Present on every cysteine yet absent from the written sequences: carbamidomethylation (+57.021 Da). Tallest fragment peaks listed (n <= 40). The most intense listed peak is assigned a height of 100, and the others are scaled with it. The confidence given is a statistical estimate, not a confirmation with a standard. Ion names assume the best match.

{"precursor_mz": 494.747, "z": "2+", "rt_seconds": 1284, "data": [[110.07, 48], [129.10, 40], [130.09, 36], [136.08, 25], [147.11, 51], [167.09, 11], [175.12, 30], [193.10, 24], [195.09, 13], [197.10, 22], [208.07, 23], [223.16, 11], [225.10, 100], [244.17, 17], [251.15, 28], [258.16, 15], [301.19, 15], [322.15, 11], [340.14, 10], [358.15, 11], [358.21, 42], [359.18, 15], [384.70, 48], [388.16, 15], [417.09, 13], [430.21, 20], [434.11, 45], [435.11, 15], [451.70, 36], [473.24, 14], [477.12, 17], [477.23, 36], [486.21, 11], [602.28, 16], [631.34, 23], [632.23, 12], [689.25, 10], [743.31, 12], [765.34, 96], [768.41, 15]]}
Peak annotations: 147.11 y1 +K, 631.34 y5, 768.41 y6 +H, 384.70 y6^2+, 358.15 b3 +GYH, 743.31 b6 +EQQ, 129.10 y1-H2O, 130.09 y1-NH3, 340.14 b3-H2O, 193.10 a2, 110.07 Imm-H, 136.08 Imm-Y
Peptide call: GYHEQQVK
How sure: 0.98
Molecular formula: C43H65N13O14
Theoretical neutral mass: 987.4774 Da
Matched intensity: 33%
Backbone bonds with an ion: 4 of 7
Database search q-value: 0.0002
Protein match: Telomere-associated protein RIF1 (RIF1, E1C2U2)
Location: 2212-2219
Taxon: Gallus gallus
Residues the ladder does not order: G1-Y2, E4-Q6

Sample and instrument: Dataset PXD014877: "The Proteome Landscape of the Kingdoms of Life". Sample details: organism: Gallus gallus; fraction: high-pH fraction 7. Protease for the digest: trypsin. Mass spectrometer Q Exactive, fragmentation HCD.